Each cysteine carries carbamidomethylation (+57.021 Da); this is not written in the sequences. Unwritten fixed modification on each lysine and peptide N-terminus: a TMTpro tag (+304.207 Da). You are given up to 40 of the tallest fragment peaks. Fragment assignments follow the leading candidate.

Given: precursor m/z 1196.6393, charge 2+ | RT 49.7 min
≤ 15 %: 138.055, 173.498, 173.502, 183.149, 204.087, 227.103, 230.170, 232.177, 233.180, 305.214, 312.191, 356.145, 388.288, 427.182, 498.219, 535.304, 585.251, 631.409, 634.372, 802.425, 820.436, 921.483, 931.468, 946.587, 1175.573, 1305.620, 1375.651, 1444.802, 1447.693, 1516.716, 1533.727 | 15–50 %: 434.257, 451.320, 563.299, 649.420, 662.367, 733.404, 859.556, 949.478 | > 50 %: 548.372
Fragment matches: 451.320 = y1, 548.372 = y2, 649.420 = y3, 859.556 = y5, 946.587 = y6, 434.257 = b1, 563.299 = b2, 662.367 = b3, 733.404 = b4, 820.436 = b5, 949.478 = b6, 1175.573 = b8, 1375.651 = b10, 1533.727 = b12, 631.409 = y3-H2O, 802.425 = b5-H2O, 931.468 = b6-H2O, 535.304 = a2, 634.372 = a3, 921.483 = a6, 227.103 = internal-EP, 312.191 = internal-PIT, 356.145 = internal-EPE, 427.182 = internal-PEEA, 498.219 = internal-PEEAA, 585.251 = internal-PEEAAS, 305.214 = tag ion
Sequence: EEVASEPEEAASPITPK
P(correct): 99%
Molecular formula: C92[13C]14H172N20[15N]4O37
Bonds covered: 13 of 16
Precursor neutral mass: 2391.264 Da

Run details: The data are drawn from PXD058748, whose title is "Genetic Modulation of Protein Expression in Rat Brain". Organism(s): Rattus norvegicus. Recorded for this sample: material: whole brain. Enzyme: trypsin. The instrument in this experiment was Orbitrap Fusion; ions were fragmented by HCD.